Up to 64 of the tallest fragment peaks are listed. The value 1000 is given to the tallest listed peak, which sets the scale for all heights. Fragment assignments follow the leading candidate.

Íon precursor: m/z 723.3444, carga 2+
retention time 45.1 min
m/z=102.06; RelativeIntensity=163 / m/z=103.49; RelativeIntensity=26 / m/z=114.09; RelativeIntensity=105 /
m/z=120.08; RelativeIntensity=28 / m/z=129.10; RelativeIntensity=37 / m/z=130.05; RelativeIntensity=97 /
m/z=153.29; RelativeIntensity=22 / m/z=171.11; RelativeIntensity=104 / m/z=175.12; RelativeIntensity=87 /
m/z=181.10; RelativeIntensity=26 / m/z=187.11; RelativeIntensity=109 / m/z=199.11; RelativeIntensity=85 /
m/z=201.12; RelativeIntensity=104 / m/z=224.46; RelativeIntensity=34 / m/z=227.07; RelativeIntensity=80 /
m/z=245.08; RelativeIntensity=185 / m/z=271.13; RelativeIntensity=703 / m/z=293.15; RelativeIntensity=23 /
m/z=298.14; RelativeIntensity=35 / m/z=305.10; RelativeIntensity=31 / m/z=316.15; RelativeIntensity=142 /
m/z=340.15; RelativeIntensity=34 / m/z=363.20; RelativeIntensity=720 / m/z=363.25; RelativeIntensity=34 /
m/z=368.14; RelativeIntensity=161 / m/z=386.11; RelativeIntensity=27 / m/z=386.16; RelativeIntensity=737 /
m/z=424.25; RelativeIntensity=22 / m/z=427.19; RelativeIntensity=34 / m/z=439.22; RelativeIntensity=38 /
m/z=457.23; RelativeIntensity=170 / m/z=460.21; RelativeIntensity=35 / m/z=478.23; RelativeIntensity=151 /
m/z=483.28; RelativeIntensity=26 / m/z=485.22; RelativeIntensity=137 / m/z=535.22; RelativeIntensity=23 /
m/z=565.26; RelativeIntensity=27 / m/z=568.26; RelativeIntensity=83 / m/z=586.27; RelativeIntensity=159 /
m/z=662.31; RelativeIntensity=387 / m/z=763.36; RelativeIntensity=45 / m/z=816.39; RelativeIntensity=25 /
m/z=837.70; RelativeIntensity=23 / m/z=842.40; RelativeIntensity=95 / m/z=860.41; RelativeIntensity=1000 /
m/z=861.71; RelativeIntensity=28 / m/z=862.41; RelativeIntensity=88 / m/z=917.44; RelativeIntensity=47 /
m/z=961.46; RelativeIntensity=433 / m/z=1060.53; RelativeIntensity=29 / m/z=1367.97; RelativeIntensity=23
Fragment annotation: immonium E 102.06 | a1 114.09 | internal TP-CO 171.11 | y1 175.12 | internal TP-H2O 181.10 | internal TP 199.11 | internal VT 201.12 | internal ED-H2O 227.07 | internal ED 245.08 | b2 271.13 | internal DVT-H2O 298.14 | internal DVT 316.15 | y3 363.20 | b3-H2O 368.14 | b3 386.16 | a4 457.23 | y4-H2O 460.21 | y4 478.23 | b4 485.22 | y5 565.26 | b5-H2O 568.26 | b5 586.27 | y6 662.31 | y7 763.36 | y8-H2O 842.40 | y8 860.41 | y9 961.46 | y10 1060.53
Best match: [Formyl]-IEDVTPTPSDSTR (prob. 0.85)
Chemical formula: C59H96N16O26 | Theoretical neutral mass: 1444.6682 Da | Share of listed intensity explained: 88% | Bonds covered: 10 of 12 | Protein match: 40S ribosomal protein S14 (SMACR_02109, A0A8S8ZK84)

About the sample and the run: Sample source (organism): Sordaria macrospora. Sample details: genotype: wild type; medium: SWG medium. The digestion used trypsin. The instrument in this experiment was Q Exactive HF; ions were fragmented by HCD.